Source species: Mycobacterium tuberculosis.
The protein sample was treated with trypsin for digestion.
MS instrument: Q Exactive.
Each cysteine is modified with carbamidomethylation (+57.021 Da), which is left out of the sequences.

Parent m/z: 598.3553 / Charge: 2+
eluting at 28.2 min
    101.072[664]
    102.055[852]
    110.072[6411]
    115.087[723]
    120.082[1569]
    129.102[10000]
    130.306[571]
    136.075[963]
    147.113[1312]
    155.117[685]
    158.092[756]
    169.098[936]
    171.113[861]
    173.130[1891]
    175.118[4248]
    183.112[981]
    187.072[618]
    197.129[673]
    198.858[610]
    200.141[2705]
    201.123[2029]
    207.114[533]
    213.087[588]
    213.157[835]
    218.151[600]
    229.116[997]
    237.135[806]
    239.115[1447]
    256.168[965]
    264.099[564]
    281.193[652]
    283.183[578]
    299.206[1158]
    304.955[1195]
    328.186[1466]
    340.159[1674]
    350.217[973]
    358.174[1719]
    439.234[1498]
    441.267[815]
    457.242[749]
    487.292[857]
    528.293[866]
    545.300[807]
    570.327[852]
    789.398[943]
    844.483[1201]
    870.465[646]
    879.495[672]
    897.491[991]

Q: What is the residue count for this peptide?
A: Residue count: 11.

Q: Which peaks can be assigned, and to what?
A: 358.174 = y3 +HTT; 457.242 = y4 +V; 570.327 = y5 +I; 200.141 = b2 +AK; 299.206 = b3 +V; 102.055 = y1-H2O; 340.159 = y3-H2O; 439.234 = y4-H2O; 879.495 = y8-H2O; 183.112 = b2-NH3; 328.186 = int DVL; 110.072 = H immonium

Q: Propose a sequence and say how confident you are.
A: AKVDVLIVHTT
Match confidence: firm

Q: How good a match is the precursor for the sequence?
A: Since the calculated m/z is 598.3559, the error works out to -1.0 ppm.

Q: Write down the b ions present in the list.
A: b2 and b3.

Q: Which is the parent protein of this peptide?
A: Universal stress protein Rv1636 (Rv1636, P9WFC9), residues 136 to 146.